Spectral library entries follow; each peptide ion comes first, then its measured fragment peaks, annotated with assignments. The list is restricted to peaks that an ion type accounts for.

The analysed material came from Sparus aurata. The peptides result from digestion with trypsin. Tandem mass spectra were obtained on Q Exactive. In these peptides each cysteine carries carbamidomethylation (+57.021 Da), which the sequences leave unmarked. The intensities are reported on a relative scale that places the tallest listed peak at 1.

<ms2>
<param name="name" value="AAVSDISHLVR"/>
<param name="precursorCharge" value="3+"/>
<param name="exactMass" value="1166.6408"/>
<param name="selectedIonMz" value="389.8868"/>
<mz>86.10 110.07 115.09 143.08 173.13 175.12 201.12 258.14 306.18 387.27 463.75 524.33 611.36 724.44 839.47 926.50</mz>
<intensity>1.00 0.35 0.37 0.20 0.22 0.27 0.15 0.10 0.08 0.09 0.23 0.11 0.27 0.10 0.08 0.13</intensity>
<ion>"immonium L/I" "immonium H" "a2" "b2" "int(IS-28)" "y1" "int(IS)" "int(AVS)" "y5^2+" "y3" "y8^2+" "y4" "y5" "y6" "y7" "y8"</ion>
</ms2>
Probability: 99%

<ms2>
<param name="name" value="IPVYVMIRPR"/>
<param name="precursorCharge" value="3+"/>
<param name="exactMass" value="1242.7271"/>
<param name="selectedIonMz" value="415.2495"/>
<mz>86.10 104.05 136.07 169.13 175.12 183.15 197.13 235.14 263.14 272.17 360.19 377.55 386.23 467.77 517.30 565.83 655.37 672.39 754.43 771.46 934.52</mz>
<intensity>1.00 0.08 0.19 0.30 0.09 0.04 0.15 0.09 0.06 0.04 0.03 0.18 0.05 0.52 0.45 0.34 0.05 0.06 0.04 0.04 0.05</intensity>
<ion>"immonium L/I" "immonium M" "immonium Y" "int(PV-28)" "y1" "a2" "int(PV)" "int(VY-28)" "int(VY)" "y2" "int(PVY)" "y9^3+" "y6^2+" "y7^2+" "y8^2+" "y9^2+" "y5-17" "y5" "y6-17" "y6" "y7"</ion>
</ms2>
Probability: 99%

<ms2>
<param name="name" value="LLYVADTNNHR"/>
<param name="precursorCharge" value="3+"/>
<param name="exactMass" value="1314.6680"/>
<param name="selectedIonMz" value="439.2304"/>
<mz>110.07 136.08 175.12 199.18 227.17 414.19 641.31 756.33 827.37</mz>
<intensity>0.24 1.00 0.30 0.54 0.14 0.17 0.25 0.20 0.50</intensity>
<ion>"immonium H" "immonium Y" "y1" "a2" "b2" "y7^2+" "y5" "y6" "y7"</ion>
</ms2>
Probability: 99%